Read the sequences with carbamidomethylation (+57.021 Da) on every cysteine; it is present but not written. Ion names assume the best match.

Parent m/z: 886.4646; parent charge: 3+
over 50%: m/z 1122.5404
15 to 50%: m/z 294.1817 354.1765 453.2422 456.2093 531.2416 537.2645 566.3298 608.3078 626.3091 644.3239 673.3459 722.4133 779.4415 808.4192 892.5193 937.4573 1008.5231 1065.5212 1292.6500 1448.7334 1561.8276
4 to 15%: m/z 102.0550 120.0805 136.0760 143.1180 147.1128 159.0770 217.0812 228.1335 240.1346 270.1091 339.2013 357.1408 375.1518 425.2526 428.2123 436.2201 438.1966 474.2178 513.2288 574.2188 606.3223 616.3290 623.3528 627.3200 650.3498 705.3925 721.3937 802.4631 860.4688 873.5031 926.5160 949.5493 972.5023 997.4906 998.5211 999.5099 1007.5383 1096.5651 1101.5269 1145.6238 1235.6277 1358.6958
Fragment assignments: 147.1128 [y1 +K]; 294.1817 [y2 +F]; 537.2645 [y4 +NE]; 650.3498 [y5 +I]; 721.3937 [y6 +A]; 808.4192 [y7 +S]; 937.4573 [y8 +E]; 1065.5212 [y10 +GA]; 1122.5404 [y11 +G]; 1235.6277 [y12 +I]; 1292.6500 [y13 +G]; 1448.7334 [y15 +GV]; 1561.8276 [y16 +I]; 1007.5383 [y21++]; 159.0770 [b2 +AS]; 375.1518 [b4 +ES]; 474.2178 [b5 +V]; 531.2416 [b6 +G]; 644.3239 [b7 +I]; 997.4906 [b11]; 1096.5651 [b12 +V]; 998.5211 [y21-H2O++]; 270.1091 [b3-H2O]; 357.1408 [b4-H2O]; 456.2093 [b5-H2O]; 513.2288 [b6-H2O]; 626.3091 [b7-H2O]; 616.3290 [a7]; 217.0812 [int(SE)]; 228.1335 [int(IN)]; 240.1346 [int(PAA)]; 339.2013 [int(GIPA)]; 354.1765 [int(PAAN)]; 428.2123 [int(AINE)]; 453.2422 [int(PAANV)]; 566.3298 [int(PAANVI)]; 102.0550 [E immonium]; 120.0805 [F immonium]
First choice: ASESVGIPAANVIGVGIGGAESAINEFK, secure
PTMs: none; Monoisotopic mass: 2656.3708 Da; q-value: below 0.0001; Observed mass: 2656.372 Da

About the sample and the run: Peptides were generated by digestion with trypsin. Spectra from Orbitrap Exploris 480, fragmentation method HCD.